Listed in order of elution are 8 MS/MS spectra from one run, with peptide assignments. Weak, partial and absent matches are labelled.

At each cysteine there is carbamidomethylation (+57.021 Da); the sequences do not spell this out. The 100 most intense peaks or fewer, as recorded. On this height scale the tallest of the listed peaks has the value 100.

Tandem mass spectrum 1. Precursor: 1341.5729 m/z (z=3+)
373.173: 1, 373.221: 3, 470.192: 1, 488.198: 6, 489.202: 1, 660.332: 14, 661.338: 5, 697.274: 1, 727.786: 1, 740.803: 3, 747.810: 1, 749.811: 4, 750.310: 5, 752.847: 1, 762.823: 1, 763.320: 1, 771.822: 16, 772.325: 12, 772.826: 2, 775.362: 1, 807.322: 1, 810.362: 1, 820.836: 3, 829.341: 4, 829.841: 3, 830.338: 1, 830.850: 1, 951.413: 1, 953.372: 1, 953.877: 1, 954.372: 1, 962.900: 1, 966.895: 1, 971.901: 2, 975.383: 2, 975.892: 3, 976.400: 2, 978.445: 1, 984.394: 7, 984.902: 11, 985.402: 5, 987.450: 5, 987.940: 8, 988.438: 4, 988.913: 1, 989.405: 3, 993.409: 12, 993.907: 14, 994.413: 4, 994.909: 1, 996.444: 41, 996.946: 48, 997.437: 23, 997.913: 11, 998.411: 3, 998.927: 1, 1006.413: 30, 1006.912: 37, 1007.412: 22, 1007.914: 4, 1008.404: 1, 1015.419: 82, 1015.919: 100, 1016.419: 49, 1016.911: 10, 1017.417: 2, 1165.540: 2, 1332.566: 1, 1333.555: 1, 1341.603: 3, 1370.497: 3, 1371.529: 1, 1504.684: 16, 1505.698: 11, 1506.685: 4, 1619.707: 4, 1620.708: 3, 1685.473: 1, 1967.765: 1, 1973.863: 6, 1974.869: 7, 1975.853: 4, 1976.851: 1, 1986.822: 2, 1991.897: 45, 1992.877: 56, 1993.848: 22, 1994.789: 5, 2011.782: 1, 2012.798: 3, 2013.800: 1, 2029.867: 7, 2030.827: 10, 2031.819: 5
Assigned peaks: no ion series assigned
Sequence: unknown
Precursor neutral mass: 4021.697 Da

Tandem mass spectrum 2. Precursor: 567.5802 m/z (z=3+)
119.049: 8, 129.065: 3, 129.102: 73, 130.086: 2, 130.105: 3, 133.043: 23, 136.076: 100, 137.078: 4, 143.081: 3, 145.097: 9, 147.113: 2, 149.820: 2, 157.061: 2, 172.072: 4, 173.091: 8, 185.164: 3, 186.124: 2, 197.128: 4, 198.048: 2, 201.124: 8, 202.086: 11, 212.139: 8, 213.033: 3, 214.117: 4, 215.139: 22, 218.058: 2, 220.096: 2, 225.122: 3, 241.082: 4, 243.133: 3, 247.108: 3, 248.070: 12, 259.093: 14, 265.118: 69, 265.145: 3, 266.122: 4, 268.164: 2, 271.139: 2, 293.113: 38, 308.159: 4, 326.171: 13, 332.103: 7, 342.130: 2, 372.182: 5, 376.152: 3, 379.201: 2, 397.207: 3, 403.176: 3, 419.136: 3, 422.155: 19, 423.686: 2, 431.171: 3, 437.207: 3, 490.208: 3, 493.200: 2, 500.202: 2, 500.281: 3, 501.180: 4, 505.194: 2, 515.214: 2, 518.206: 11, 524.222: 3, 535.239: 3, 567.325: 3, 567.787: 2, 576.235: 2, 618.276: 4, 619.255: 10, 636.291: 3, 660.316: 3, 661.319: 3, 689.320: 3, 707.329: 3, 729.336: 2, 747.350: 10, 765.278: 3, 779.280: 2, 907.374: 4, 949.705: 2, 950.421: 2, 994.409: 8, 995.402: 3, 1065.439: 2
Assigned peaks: no ion series assigned
Sequence: not identified
Precursor neutral mass: 1699.719 Da

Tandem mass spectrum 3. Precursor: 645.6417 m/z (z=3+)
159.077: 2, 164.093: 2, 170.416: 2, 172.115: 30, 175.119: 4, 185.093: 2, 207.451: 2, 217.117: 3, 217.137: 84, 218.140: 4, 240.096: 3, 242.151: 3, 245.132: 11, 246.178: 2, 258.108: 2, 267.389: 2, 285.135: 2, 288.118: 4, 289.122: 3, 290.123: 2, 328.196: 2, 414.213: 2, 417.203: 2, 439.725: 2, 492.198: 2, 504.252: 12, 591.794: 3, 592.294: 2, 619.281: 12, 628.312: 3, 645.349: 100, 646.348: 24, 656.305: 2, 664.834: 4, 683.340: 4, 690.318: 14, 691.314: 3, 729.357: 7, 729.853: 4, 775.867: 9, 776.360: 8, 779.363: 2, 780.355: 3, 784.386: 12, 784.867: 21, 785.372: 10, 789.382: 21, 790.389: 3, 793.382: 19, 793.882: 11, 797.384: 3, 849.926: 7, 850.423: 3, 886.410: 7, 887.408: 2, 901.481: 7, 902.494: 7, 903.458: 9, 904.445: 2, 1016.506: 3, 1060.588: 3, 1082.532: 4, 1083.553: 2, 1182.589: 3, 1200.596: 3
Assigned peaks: no ion series assigned
Sequence: unassigned
Precursor neutral mass: 1933.903 Da

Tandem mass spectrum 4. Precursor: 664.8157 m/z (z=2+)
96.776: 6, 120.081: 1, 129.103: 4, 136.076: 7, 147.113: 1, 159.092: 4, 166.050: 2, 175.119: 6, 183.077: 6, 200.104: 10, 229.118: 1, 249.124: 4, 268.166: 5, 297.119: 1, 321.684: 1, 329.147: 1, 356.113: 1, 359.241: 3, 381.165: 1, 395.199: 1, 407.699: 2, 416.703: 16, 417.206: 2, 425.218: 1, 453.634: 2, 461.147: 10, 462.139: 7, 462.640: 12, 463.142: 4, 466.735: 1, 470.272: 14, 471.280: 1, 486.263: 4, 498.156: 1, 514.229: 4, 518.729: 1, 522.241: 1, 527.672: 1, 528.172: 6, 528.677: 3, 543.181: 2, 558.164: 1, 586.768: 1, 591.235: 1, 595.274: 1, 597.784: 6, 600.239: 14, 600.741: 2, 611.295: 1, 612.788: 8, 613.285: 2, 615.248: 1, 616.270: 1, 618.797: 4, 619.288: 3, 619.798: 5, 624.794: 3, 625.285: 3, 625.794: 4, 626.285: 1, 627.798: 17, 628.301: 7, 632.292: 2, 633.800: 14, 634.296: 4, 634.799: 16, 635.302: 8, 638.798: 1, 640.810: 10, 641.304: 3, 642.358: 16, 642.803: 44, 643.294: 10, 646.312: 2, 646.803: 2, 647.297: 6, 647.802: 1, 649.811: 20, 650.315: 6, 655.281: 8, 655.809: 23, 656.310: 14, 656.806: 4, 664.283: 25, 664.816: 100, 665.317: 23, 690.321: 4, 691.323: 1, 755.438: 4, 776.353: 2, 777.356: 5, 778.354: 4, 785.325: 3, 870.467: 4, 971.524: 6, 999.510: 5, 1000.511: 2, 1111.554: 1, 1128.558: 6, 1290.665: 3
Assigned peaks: no ion series assigned
Sequence: unknown
Precursor neutral mass: 1327.617 Da
Part of the spectrum fits: AQEEDLPADALR (2+), giving y1+ at 175.119, b2+ at 200.104, b3+ at 329.147, y3+ at 359.241, y6+ at 642.358, y7+ at 755.438, y8+ at 870.467, y9+ at 999.510, y10+ at 1128.558

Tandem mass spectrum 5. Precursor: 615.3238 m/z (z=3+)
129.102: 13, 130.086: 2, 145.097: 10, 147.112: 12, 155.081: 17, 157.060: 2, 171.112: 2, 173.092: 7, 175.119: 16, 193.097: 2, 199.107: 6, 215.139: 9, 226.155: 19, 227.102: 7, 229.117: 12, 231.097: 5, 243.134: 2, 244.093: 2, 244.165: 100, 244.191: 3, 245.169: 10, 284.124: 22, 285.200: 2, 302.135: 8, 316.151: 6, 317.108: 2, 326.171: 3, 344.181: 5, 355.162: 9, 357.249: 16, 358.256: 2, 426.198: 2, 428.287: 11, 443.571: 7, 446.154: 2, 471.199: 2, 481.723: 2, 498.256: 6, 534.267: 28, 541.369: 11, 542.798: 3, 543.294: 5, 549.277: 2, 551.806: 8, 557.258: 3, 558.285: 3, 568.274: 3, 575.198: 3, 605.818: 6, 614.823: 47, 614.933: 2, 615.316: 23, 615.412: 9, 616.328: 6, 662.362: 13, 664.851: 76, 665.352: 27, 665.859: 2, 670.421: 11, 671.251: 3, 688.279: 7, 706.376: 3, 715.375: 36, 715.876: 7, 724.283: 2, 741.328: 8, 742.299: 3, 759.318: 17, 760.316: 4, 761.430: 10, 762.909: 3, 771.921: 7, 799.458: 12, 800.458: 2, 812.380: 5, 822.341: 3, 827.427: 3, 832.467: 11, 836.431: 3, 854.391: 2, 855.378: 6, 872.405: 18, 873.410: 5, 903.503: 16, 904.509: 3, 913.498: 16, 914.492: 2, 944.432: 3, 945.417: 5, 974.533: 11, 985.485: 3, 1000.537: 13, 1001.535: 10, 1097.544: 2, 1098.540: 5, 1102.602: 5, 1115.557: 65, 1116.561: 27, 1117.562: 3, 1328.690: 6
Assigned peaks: no ion series assigned
Sequence: not identified
Precursor neutral mass: 1842.950 Da

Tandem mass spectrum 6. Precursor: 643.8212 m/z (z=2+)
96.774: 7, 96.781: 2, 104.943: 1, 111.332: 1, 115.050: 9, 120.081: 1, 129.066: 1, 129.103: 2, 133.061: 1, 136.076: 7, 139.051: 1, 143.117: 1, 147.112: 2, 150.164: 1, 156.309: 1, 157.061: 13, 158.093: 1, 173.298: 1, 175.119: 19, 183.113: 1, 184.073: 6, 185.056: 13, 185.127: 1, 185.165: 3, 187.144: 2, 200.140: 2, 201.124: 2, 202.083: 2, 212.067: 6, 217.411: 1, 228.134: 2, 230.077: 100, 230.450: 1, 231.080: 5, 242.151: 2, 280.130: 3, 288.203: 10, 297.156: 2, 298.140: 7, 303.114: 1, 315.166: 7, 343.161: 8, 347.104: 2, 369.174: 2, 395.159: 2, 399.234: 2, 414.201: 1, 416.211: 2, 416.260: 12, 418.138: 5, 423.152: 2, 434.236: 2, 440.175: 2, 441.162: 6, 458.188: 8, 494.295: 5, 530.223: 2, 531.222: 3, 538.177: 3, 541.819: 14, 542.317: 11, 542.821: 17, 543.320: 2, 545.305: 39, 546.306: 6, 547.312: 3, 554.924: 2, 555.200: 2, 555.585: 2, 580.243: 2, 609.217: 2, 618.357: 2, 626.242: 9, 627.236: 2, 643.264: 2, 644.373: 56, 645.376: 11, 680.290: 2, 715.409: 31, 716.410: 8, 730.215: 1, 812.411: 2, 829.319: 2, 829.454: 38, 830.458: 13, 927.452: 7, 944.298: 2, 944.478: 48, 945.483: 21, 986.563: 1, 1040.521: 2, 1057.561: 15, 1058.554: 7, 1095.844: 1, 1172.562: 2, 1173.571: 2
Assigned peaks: no ion series assigned
Sequence: none found
Precursor neutral mass: 1285.628 Da

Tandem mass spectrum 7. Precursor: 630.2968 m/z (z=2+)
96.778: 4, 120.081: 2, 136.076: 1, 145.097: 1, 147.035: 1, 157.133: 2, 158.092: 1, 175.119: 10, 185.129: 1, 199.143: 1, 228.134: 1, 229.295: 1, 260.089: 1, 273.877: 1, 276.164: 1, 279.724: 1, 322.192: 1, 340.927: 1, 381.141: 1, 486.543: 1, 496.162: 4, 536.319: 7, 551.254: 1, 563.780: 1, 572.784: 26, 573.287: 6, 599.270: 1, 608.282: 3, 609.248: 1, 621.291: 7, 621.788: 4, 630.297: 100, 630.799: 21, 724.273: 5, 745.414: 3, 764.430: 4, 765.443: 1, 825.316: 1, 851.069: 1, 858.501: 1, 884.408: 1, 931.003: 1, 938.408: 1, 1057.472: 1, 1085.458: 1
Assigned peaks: no ion series assigned
Sequence: no peptide assigned
Precursor neutral mass: 1258.579 Da

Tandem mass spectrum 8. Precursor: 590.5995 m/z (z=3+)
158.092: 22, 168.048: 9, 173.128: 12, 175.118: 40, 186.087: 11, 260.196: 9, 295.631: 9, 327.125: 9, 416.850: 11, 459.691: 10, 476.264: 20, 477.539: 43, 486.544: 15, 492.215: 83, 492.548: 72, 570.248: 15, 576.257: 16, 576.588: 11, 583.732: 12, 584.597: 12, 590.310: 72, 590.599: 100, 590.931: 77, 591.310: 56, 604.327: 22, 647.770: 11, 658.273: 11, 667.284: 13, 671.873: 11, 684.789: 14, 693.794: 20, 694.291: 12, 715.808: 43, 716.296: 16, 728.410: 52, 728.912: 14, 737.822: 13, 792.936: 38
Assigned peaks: no ion series assigned
Sequence: unassigned
Precursor neutral mass: 1768.777 Da

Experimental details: Species in the dataset: Escherichia coli and Bacillus subtilis subsp. subtilis 6051-HGW. Recorded for this sample: strain: K12; material: cells; medium: M9 minimal medium with glucose; treatment: glucose-2-13C labeling; dose: 0% 13C2 glucose (natural abundance). The digesting enzyme was trypsin. Fragmentation: HCD; instrument: Q Exactive Plus.